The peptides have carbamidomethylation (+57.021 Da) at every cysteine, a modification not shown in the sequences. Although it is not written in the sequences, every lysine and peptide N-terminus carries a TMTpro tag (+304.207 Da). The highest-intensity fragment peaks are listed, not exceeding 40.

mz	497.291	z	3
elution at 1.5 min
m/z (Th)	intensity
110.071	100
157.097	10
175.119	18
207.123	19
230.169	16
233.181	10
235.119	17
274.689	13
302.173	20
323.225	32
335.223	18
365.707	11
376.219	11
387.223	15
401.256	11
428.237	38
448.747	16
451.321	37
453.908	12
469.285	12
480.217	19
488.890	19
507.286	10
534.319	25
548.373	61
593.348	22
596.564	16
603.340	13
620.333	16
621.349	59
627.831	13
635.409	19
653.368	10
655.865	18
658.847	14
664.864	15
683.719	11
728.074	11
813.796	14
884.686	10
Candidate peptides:
#1 TQSPHSPK (99%)
Modified residues: only the fixed ones
Chemical formula: C53[13C]14H110N14[15N]4O19
Theoretical neutral mass: 1488.8546 Da
Intensity explained: 51%
Backbone bonds with an ion: 5 of 7
Source protein: Rho GTPase-activating protein 21 (ARHGAP21, Q5T5U3)
Position in protein: 1094-1101
Peak labels: 110.071 H immonium; 207.123 int(PH-28); 235.119 int(PH); 274.689 y2^2; 428.237 b5^2; 451.321 y1; 534.319 b2; 548.373 y2; 593.348 a3; 603.340 b3-18; 621.349 b3; 635.409 y3

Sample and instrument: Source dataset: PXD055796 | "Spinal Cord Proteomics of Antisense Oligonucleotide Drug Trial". The sample was prepared from Homo sapiens. Recorded for this sample: run type: fraction series; material: spinal cord tissue; extract: high-pH reversed-phase peptide fraction; fraction: 87. Enzymatic digestion was performed using trypsin. The peptide ions were fragmented by HCD; the mass spectrometer was Orbitrap Astral.